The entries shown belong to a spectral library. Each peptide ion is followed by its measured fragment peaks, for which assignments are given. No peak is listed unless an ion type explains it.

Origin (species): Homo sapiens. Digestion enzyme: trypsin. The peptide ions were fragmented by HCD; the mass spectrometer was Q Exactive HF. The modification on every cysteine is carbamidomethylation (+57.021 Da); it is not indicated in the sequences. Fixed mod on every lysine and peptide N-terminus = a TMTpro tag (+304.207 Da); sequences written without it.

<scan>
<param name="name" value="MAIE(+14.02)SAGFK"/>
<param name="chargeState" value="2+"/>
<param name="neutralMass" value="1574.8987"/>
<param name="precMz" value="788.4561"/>
<mz>120.081 305.215 408.260 436.255 451.320 479.297 507.293 592.382 598.389 620.377 655.411 726.448 763.435 813.480 822.471 832.456 850.468 903.491 921.503 938.521 956.540 978.527 1069.623 1097.601 1125.593 1140.660</mz>
<int>3 50 24 83 60 10 100 15 18 67 53 28 46 35 5 7 26 12 18 4 36 20 14 8 14 17</int>
<annotation>"imm F" "tag ion" "a1" "b1" "y1" "a2" "b2" "a3" "y2" "b3" "y3" "y4" "b4" "y5" "a5" "b5-H2O" "b5" "b6-H2O" "b6" "y6-H2O" "y6" "b7" "y7" "a8" "b8" "y8"</annotation>
</scan>
P(correct): 0.90

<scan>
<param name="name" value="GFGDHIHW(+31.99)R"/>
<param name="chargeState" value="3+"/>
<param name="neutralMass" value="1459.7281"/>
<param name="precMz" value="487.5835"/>
<mz>110.072 112.087 120.081 158.093 175.119 223.156 251.150 265.627 305.215 356.135 362.236 376.162 390.699 393.189 409.709 509.306 513.222 530.248 626.303 643.332 681.354 780.392 790.418 800.403 818.412 952.438</mz>
<int>100 3 7 3 13 7 3 6 12 4 6 18 3 8 8 5 6 49 2 23 45 8 2 2 5 3</int>
<annotation>"imm H" "imm R-NH3" "imm F" "y1-NH3" "y1" "int. HI-CO" "int. HI" "y3++" "tag ion" "int. HW(+31.99)" "b1" "y2-NH3" "y5++" "y2" "b5++" "b2" "y3-NH3" "y3" "y4-NH3" "y4" "b4" "y5" "a5" "b5-H2O" "b5" "y7"</annotation>
</scan>
P(correct): 0.90

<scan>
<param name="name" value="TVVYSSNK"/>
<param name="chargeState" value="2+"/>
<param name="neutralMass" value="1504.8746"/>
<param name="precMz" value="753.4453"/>
<mz>136.076 305.214 378.267 406.262 451.320 477.336 487.320 505.331 548.338 565.364 576.404 604.399 652.396 739.422 744.935 767.462 826.502 836.488 854.496 902.492 923.523 941.529 1001.561 1037.562 1055.572 1100.630</mz>
<int>5 54 11 90 49 18 15 99 4 24 13 100 41 49 6 53 5 6 21 69 6 7 35 4 13 19</int>
<annotation>"imm Y" "tag ion" "a1" "b1" "y1" "a2" "b2-H2O" "b2" "y2-NH3" "y2" "a3" "b3" "y3" "y4" "prec-NH3++" "b4" "a5" "b5-H2O" "b5" "y5" "b6-H2O" "b6" "y6" "b7-H2O" "b7" "y7"</annotation>
</scan>
P(correct): 0.99

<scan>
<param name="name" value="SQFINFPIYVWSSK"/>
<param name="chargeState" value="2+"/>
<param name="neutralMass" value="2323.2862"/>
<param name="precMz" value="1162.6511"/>
<mz>183.150 211.144 263.139 305.214 364.252 374.208 392.247 451.320 473.277 492.311 502.294 520.305 538.353 625.385 639.380 667.374 752.466 780.459 811.464 866.510 877.476 893.500 894.501 910.533 1013.575 1024.547 1041.569 1073.596 1251.703 1283.733 1414.769 1430.794 1513.838 1544.836</mz>
<int>11 10 7 22 7 16 43 49 9 12 16 58 42 84 34 100 23 71 95 11 6 6 95 42 39 6 97 39 18 56 10 14 9 9</int>
<annotation>"int. PI-CO" "int. PI" "int. YV" "tag ion" "a1" "int. PIY" "b1" "y1" "int. PIYV" "a2" "b2-H2O" "b2" "y2" "y3" "a3" "b3" "a4" "b4" "y4" "a5" "b5-NH3" "y5-NH3" "b5" "y5" "a6" "b6-NH3" "b6" "y6" "b8" "y8" "b9" "y9" "b10" "y10"</annotation>
</scan>
P(correct): 0.99